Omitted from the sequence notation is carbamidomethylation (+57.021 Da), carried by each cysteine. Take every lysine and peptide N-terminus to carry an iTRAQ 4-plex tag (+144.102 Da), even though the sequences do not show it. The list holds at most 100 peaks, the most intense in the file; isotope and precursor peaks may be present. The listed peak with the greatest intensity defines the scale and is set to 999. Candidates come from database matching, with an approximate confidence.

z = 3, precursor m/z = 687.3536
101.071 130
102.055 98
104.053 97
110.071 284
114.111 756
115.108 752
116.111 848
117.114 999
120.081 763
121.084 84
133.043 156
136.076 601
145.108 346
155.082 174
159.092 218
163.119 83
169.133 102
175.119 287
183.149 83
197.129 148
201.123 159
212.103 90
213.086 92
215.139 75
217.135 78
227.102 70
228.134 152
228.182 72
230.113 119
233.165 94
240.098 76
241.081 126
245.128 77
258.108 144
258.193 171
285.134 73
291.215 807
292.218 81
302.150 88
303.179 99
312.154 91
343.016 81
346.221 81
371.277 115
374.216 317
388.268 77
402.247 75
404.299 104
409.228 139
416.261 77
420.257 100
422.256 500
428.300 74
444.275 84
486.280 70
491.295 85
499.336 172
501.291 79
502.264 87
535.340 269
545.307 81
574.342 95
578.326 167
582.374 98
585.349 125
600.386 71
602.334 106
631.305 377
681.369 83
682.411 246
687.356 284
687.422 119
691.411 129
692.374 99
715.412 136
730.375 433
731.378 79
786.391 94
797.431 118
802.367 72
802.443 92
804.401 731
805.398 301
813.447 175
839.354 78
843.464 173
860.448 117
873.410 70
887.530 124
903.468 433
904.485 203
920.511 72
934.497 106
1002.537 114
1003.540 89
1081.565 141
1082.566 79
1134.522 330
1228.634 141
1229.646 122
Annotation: 104.053 M immonium, 114.111 tag reporter, 115.108 tag reporter, 116.111 tag reporter, 117.114 tag reporter, 120.081 F immonium, 121.084 F immonium M+1, 133.043 C(cam) immonium, 145.108 tag ion, 212.103 int(GAT-H2O), 230.113 int(GAT), 258.193 b1, 291.215 y1, 292.218 y1 M+1, 371.277 b2, 422.256 y2, 428.300 b3, 499.336 b4, 535.340 y3, 582.374 b5-H2O, 600.386 b5, 682.411 y4, 687.356 p^3+, 715.412 b6, 802.443 b7, 813.447 y5, 1081.565 y8-NH3, 1082.566 y8-NH3 M+1, 1134.522 b10
Leading candidate: IIGATDSCGDLMFLMK
Match confidence: 99%
Chemical formula: C84[13C]6H150N20[15N]2O26S3
Monoisotopic mass: 2059.0396 Da
Precursor mass error: -0.3 ppm
Cleavages seen: 13 of 15
Neutral mass: 2059.039 Da

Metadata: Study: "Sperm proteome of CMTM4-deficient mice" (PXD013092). The sample comes from Mus musculus. The sample: material: sperm; itraq mix: Cmtm4 knockout and wild type. For digestion, trypsin was used. Analysis was carried out on Q Exactive.